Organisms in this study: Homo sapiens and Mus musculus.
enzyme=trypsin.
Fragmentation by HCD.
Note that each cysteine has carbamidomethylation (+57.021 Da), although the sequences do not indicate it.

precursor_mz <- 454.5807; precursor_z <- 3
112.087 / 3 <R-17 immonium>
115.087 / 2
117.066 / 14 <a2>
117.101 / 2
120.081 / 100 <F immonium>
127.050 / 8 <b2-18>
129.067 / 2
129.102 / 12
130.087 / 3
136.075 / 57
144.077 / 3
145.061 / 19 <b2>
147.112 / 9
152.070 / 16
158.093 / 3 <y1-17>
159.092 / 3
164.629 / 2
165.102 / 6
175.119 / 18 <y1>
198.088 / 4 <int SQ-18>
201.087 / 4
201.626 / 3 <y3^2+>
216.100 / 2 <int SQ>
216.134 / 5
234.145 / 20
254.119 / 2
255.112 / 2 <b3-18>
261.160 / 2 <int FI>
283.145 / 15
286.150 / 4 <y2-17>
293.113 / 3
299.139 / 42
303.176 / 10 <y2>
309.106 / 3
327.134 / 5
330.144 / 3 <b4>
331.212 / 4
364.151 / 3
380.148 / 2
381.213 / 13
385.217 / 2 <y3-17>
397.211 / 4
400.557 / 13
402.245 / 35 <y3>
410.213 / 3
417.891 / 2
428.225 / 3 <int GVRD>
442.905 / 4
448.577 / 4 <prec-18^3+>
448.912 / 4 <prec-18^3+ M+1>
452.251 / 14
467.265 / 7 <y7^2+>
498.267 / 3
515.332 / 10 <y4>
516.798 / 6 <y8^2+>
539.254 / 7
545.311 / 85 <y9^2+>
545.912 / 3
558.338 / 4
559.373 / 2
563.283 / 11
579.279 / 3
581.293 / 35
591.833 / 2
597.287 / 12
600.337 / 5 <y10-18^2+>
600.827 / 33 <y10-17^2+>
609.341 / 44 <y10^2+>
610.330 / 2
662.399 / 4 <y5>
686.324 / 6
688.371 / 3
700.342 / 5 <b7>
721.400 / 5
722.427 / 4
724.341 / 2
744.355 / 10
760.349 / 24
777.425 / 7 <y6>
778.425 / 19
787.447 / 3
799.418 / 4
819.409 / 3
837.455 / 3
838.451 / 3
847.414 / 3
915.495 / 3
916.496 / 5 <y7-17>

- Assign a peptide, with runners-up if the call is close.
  {"GSQGVRDFIVQR": 0.99}

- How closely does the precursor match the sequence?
  The m/z calculates to 454.5810, so the error is -0.6 ppm.

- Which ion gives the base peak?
  The ion at m/z 120.081 is F immonium, corresponding to the immonium ion of phenylalanine.

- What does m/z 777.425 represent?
  mz=777.425; ion=y6; description=the last 6 residues (DFIVQR), charge 1+